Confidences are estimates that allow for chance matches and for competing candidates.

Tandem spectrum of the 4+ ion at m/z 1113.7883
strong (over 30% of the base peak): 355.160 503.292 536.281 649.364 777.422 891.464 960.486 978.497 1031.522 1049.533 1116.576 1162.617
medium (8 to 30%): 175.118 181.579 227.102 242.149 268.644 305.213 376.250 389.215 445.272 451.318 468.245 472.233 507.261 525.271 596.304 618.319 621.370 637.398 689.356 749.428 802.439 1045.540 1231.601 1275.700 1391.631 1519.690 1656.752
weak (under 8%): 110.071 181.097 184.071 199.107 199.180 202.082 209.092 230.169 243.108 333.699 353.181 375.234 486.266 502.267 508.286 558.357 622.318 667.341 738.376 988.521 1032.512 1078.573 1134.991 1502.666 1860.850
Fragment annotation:
* 175.118 = y1
* 375.234 = y3
* 503.292 = y4
* 618.319 = y5
* 689.356 = y6
* 802.439 = y7
* 988.521 = y8
* 1045.540 = y9
* 1116.576 = y10
* 1231.601 = y11
* 1391.631 = y12
* 1519.690 = y13
* 1656.752 = y14
* 1860.850 = y16
* 376.250 = b1
* 536.281 = b2
* 649.364 = b3
* 777.422 = b4
* 891.464 = b5
* 978.497 = b6
* 1049.533 = b7
* 1162.617 = b8
* 1275.700 = b9
* 486.266 = y4-NH3
* 1502.666 = y13-NH3
* 960.486 = b6-H2O
* 1031.522 = b7-H2O
* 1032.512 = b7-NH3
* 508.286 = a2
* 621.370 = a3
* 749.428 = a4
* 181.097 = int(TP-H2O)
* 184.071 = int(NS-H2O)
* 199.107 = int(TP)
* 202.082 = int(NS)
* 209.092 = int(PE-H2O)
* 227.102 = int(PE)
* 242.149 = int(LQ)
* 243.108 = int(QN)
* 355.160 = int(PEQ)
* 468.245 = int(PEQL)
* 596.304 = int(PEQLQ)
* 667.341 = int(PEQLQA)
* 110.071 = H immonium
* 305.213 = tag ion
Candidate: [+304.2071]-AC[+57.0215]LQNSAIIATPEQLQAAYEDGFHQC[+57.0215]DAGWLADQTVR, probability 99%
Modified residues: a TMTpro tag on the N-terminus, carbamidomethylation on C2 and carbamidomethylation on C26
Calculated monoisotopic mass: 4451.1235 Da
Mass error: +0.1 ppm
Intensity explained: 87%
Bonds covered: 23 of 36
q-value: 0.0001

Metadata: The specimen is from Mus musculus. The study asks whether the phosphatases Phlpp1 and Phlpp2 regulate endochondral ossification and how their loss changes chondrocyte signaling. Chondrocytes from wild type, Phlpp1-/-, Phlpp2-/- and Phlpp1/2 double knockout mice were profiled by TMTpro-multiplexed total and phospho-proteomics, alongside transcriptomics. Sample conditions: material: chondrocytes; extract: total protein (unenriched); fraction: 11. Digestion protease: trypsin. Mass spectrometer used: Orbitrap Fusion Lumos.